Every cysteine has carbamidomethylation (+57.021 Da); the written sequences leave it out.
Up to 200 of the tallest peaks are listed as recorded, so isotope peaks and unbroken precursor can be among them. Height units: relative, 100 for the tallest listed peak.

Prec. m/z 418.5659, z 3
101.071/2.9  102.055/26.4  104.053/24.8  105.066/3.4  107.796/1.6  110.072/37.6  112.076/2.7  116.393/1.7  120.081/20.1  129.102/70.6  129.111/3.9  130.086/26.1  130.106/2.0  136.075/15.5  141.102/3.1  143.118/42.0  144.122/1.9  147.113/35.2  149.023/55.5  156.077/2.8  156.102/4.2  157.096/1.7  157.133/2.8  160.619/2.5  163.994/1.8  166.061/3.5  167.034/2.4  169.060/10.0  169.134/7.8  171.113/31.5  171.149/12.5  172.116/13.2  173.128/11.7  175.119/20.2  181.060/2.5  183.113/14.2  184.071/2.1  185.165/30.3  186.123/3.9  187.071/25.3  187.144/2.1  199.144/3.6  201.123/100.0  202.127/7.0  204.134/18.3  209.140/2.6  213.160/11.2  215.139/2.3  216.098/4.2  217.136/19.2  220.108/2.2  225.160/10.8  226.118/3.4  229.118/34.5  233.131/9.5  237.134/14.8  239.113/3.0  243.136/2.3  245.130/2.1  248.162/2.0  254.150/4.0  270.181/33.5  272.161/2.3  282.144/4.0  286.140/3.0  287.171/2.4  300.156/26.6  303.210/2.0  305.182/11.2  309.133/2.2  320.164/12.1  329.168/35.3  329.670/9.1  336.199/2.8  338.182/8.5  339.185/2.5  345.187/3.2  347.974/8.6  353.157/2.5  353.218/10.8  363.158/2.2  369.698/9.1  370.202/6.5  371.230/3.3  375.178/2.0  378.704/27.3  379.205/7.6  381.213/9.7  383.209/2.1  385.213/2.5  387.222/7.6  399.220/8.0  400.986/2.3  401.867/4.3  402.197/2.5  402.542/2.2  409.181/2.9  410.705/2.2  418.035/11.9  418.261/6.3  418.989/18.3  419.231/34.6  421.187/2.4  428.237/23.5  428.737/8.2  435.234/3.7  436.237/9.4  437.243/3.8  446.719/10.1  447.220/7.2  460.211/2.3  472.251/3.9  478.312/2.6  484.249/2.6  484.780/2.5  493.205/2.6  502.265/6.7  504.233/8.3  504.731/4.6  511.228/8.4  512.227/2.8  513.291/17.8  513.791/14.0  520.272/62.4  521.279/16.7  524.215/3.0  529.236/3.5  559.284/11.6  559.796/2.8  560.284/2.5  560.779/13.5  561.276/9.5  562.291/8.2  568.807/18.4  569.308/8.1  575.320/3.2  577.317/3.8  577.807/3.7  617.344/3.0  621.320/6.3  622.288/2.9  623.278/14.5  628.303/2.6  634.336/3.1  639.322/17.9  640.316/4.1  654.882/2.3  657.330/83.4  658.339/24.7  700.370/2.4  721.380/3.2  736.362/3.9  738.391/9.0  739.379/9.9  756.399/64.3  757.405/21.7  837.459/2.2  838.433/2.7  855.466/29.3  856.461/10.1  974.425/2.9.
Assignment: VEGLVVHTNTGK (confidence 99%)
PTMs: none | Elemental formula: C54H92N16O18 | Precursor error: -1.3 ppm | Cleavages seen: 10 of 11 | Source protein: Dynein axonemal heavy chain 10 (DNAH10, Q8IVF4) | Protein positions: 842-853 | Stretches of unproven order: T8-N9
Annotated peaks: immonium E = 102.055, immonium H = 110.072, y1-18 = 129.102, y1-17 = 130.086, y1-18+i = 130.106, internal GL-28 = 143.118, internal GL-28+i = 144.122, y1 = 147.113, internal EG-18 = 169.060, internal GL = 171.113, internal VV-28 = 171.149, internal LV-28 = 185.165, y2-18 = 186.123, internal EG = 187.071, internal VV = 199.144, a2 = 201.123, a2+i = 202.127, y2 = 204.134, internal VH-28 = 209.140, internal LV = 213.160, internal TN = 216.098, b2 = 229.118, internal VH = 237.134, internal HT = 239.113, internal GLV = 270.181, internal EGL-18 = 282.144, b3 = 286.140, y3-18 = 287.171, internal EGL = 300.156, y3 = 305.182, y6-18^2 = 320.164, y6^2 = 329.168, y6^2+i = 329.670, internal VHT = 338.182, internal VHT+i = 339.185, internal HTN = 353.157, y7-18^2 = 369.698, y7-18^2+i = 370.202, a4 = 371.230, y7^2 = 378.704, y7^2+i = 379.205, b4-18 = 381.213, b4 = 399.220, y8^2 = 428.237, y8^2+i = 428.737, y9^2 = 484.780, y5-18 = 502.265, y10^2 = 513.291, y10^2+i = 513.791, y5 = 520.272, y5+i = 521.279, y11-18^2 = 568.807, y11-18^2+i = 569.308, y11^2 = 577.807, y6-18 = 639.322, y6 = 657.330, y6+i = 658.339, y7-18 = 738.391, y7-17 = 739.379, y7 = 756.399, y7+i = 757.405, y8-18 = 837.459, y8-17 = 838.433, y8 = 855.466

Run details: The sample derives from Homo sapiens. Conditions of this sample: material: ejaculated spermatozoa. Digestion protease: trypsin. Fragmentation used: HCD.